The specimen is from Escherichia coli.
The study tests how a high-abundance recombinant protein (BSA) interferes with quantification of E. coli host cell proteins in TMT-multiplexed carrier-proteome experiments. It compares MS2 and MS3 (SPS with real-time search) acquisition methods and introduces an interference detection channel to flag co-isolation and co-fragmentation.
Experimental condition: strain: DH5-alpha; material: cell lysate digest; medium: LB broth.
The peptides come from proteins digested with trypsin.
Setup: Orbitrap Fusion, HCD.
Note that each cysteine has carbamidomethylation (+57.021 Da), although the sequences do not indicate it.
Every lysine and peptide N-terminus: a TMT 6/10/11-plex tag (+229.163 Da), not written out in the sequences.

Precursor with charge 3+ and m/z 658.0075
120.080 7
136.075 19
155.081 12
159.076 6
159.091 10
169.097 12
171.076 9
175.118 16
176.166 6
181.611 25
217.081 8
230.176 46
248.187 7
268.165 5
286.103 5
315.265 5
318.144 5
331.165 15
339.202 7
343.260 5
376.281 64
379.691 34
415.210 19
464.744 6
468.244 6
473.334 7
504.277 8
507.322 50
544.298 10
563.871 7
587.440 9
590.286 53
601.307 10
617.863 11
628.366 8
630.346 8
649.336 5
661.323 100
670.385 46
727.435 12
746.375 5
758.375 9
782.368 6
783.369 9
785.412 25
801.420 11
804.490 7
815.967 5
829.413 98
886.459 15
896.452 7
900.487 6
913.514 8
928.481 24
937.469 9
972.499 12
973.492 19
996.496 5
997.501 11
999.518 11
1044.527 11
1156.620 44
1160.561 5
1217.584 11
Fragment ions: 376.28 y1+ +K, 507.32 y2+ +M, 670.39 y3+ +Y, 785.41 y4+ +D, 886.46 y5+ +T, 973.49 y6+ +S, 1044.53 y7+ +A, 590.29 b3+ +MND, 661.32 b4+ +A, 758.38 b5+ +P, 829.41 b6+ +A, 928.48 b7+ +V, 999.52 b8+ +A, 801.42 a6+, 900.49 a7+, 159.08 int AS, 169.10 int AP, 217.08 int TD, 268.17 int PAV, 339.20 int APAV, 136.08 Imm-Y
Rank 1: MNDAPAVASTDYMK
Reliability: secure, 99%
Also possible: nothing close
Precursor error: +8.1 ppm
Intensity explained: 56%
Bonds covered: 11 of 13
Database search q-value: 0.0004
Protein: Pyruvate dehydrogenase E1 component (aceE, P0AFG9)
Location: 793-806
Observed mass: 1971.001 Da
Cleavage: one end was not made by the enzyme
Order taken from the database: M1-D3